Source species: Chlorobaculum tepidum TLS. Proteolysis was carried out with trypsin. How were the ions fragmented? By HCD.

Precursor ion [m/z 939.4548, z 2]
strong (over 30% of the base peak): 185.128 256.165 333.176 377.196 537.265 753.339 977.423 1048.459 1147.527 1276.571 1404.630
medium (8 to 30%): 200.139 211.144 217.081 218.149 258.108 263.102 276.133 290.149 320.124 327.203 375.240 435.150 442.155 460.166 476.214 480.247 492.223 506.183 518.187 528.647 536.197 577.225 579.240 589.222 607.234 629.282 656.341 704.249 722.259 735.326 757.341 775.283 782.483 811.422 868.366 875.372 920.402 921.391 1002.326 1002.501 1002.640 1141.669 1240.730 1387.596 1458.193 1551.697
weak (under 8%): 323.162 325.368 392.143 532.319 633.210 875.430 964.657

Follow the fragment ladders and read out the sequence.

The precursor at m/z 939.4548 with charge 2+ has a neutral mass of 1876.895 Da.

y series, C-terminal end first, starting from the mass of water plus a proton (19.018):
y 377.196: +358.178 = unidentified residues
y 492.223: +115.027 = D
y 629.282: +137.059 = H
y 757.341: +128.059 = Q
y 920.402: +163.061 = Y
y 977.423: +57.021 = G
y 1048.459: +71.036 = A
y 1147.527: +99.068 = V
y 1276.571: +129.044 = E
y 1404.630: +128.059 = Q
y 1551.697: +147.067 = F
Whole peptide (MH+) minus the last y ion: 326.21 = unidentified residues

b series read N-terminus first; origin at a proton (1.007):
b2 185.128: +184.121 = a gap that could be A + L/I
b3 256.165: +71.037 = A
b4 327.203: +71.038 = A

Sequence with mass gaps: {184.121}AAFQEVAGYQHD{358.178}.

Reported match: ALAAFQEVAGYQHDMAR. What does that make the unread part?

AL accounts for the 184.121 gap (calc. 184.121).
MAR accounts for the 358.178 gap (calc. 358.179).
Whole peptide: calculated 1876.889 Da, measured 1876.895.

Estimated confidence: 99%
Annotation: y3 (377.20), y4 (492.22), y5 (629.28), y6 (757.34), y7 (920.40), y8 (977.42), y9 (1048.46), y10 (1147.53), y11 (1276.57), y12 (1404.63), y13 (1551.70), b2 (185.13), b3 (256.17), b4 (327.20), y12-NH3 (1387.60), internal QE (258.11), internal FQ (276.13), internal AAF (290.15), internal AFQE (476.21)